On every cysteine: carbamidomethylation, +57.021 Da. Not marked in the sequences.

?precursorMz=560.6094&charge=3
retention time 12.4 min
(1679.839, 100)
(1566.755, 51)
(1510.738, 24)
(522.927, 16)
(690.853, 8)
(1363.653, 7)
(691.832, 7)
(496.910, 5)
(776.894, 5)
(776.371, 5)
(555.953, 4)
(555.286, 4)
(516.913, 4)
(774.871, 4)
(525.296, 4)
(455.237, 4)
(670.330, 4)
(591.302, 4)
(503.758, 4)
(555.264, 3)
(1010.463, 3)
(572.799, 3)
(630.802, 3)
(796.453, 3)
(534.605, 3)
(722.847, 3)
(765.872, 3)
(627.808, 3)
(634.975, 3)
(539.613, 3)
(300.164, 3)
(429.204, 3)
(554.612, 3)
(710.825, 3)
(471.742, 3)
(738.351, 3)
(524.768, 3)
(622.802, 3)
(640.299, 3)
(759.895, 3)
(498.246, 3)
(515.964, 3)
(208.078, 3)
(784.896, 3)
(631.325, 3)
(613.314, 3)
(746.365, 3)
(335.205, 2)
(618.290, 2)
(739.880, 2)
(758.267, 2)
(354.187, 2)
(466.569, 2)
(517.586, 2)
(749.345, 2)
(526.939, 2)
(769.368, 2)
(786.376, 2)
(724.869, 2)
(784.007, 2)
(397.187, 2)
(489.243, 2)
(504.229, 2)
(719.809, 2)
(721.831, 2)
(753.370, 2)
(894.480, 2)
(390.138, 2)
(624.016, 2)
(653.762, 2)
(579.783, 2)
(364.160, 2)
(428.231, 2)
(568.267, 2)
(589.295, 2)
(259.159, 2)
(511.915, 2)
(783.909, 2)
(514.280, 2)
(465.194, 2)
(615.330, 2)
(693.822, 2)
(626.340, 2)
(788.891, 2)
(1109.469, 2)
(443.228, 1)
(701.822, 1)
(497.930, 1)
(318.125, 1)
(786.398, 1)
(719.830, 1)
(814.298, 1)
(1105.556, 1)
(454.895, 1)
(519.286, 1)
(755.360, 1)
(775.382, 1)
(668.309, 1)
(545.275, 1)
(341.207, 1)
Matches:
  LGEEKNDRFYSHGK (very strong, 99%)
PTMs: none
Chemical formula: C73H110N22O24
Explained intensity: 47%
Backbone bonds with an ion: 9 of 13
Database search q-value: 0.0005
Organism: Arabidopsis thaliana
Ions assigned:
ion	m/z
precursor	1679.839
y13	1566.755
y11^2	690.853
y11-17	1363.653
y13-18^2	774.871
b11^2	670.330
y5	591.302
b3	300.164
b4	429.204
precursor-18^3	554.612
b8^2	471.742
y6	738.351
y12-18^2	746.365
b10-17^2	618.290
b7	786.376
y7	894.480
y4	428.231
internal-KNDR	514.280
y12^2	755.360
b9^2	545.275

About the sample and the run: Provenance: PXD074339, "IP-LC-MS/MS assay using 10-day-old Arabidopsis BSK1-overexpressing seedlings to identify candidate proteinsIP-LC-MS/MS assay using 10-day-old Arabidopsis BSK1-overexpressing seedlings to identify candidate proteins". The sample material stems from Arabidopsis thaliana. Sample details: material: seedlings; time: 10 days; extract: anti-GFP immunoprecipitation. Enzyme used for proteolysis: trypsin. Tandem mass spectra were obtained on timsTOF Pro by means of CID fragmentation.